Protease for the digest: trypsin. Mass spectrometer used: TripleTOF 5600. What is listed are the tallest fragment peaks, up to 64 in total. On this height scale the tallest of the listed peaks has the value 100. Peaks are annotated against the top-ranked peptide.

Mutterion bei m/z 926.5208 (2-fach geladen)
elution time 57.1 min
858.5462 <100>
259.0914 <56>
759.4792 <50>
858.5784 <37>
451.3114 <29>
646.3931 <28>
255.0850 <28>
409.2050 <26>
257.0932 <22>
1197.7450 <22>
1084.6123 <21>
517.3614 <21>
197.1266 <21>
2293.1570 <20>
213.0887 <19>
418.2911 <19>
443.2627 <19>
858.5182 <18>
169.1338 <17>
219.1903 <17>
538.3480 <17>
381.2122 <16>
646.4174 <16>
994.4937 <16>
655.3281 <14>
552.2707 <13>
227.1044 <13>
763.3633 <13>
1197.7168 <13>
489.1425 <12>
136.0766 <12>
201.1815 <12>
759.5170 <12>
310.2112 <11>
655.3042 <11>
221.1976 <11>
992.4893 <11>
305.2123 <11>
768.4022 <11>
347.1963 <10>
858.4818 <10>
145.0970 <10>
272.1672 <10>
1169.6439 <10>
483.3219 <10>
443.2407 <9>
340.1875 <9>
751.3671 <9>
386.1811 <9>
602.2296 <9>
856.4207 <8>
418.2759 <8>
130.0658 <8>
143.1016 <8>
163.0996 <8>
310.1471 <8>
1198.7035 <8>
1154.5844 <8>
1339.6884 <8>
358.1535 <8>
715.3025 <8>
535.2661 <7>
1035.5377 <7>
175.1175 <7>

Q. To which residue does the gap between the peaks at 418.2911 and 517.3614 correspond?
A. The separation is 99.0703, consistent with valine (V) at residue mass 99.0684.

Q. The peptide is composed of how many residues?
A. A total of 14 residues.

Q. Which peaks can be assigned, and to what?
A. 310.2112 (internal-IVP), 409.2050 (internal-PDPV), 418.2911 (b1), 443.2407 (y4), 517.3614 (b2), 646.3931 (b3), 655.3281 (y6), 759.4792 (b4), 768.4022 (y7), 858.5462 (b5), 994.4937 (y9), 1197.7450 (b8)

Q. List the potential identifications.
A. [iTRAQ8plex]-LVEIVPELPDPVLD (high, 99%)

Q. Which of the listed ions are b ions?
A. b1, b2, b3, b4, b5 and b8.

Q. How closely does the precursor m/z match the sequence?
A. The error is -15.0 ppm relative to the theoretical m/z of 926.5347.

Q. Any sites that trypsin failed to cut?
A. Missed cleavages: none.